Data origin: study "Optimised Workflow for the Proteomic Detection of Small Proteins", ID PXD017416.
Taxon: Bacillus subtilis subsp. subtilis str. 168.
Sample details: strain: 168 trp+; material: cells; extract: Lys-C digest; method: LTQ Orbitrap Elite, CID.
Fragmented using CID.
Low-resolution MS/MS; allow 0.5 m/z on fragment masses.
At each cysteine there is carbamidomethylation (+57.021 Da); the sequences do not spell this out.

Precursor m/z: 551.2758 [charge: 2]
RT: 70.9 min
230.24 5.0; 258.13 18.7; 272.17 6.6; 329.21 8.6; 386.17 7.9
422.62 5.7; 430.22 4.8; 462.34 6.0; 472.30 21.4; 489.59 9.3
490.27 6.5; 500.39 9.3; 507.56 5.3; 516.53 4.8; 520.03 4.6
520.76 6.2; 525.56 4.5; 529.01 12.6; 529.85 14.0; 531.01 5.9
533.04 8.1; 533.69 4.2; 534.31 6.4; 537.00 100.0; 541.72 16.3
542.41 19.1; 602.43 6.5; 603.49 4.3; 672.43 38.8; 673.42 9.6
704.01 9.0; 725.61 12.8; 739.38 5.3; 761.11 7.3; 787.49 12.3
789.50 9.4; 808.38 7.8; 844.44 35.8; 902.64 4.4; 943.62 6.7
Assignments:
a2: 230.24
b2: 258.13
b4: 430.22
y4: 462.34
y9(2+): 472.30
parent-18(2+): 542.41
y6: 672.43
y6 iso1: 673.42
y7: 787.49
b8-18: 808.38
y8: 844.44
y9: 943.62
Shortlist:
1. [Carbamyl]-DVGDPISVEK | favoured, 75%
Measured neutral mass: 1100.537 Da